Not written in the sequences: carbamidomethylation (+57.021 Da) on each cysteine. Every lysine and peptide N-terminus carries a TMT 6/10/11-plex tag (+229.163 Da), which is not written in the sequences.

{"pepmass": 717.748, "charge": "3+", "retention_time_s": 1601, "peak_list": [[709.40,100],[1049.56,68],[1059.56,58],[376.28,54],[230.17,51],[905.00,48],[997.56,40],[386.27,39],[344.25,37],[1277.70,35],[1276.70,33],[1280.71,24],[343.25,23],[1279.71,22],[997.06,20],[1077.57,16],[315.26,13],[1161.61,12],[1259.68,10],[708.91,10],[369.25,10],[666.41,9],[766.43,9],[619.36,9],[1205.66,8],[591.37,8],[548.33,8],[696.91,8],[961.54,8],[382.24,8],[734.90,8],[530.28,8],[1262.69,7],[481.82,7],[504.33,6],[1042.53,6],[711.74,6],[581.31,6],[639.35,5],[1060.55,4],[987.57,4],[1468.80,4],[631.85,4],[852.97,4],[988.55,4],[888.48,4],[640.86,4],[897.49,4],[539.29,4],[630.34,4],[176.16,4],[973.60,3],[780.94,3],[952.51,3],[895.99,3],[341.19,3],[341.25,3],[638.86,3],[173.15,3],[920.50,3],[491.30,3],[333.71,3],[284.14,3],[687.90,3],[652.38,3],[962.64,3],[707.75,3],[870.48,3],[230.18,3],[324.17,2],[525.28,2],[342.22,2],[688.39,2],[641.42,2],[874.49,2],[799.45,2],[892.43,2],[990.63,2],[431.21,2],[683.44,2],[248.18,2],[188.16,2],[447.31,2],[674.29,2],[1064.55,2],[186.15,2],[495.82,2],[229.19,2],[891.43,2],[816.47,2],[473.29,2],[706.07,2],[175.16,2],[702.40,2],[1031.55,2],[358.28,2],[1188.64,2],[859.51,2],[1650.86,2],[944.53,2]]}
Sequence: LPSRPPLPGSGGSQSGAK - firm, 99%
Modifications: only the fixed ones; Chemical formula: C88[13C]8H161N25[15N]2O28; Calculated mass: 2150.2213 Da; Bond coverage: 9 of 17; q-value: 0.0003
Identified fragments: 230.17 is intact tag, 315.26 is a1, 333.71 is b4-NH3++, 341.19 is internal PSR, 342.22 is b4++, 343.25 is b1, 376.28 is y1, 382.24 is b5-NH3++, 447.31 is y2, 495.82 is b7++, 504.33 is y3, 581.31 is y11++, 591.37 is y4, 666.41 is b4-NH3, 683.44 is b4, 702.40 is y5-NH3, 711.74 is precursor-H2O+++, 734.90 is y14++, 780.94 is b14++, 852.97 is b16++, 888.48 is b17++, 895.99 is y17-H2O++, 905.00 is y17++, 920.50 is y8, 962.64 is a7, 973.60 is b7-NH3, 990.63 is b7, 1064.55 is y10, 1161.61 is y11, 1468.80 is y14

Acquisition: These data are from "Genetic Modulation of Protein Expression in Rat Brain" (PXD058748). This one is from Rattus norvegicus. Conditions of this sample: material: whole brain. Proteins were proteolysed with trypsin. How were the spectra acquired? On Orbitrap Fusion, using HCD.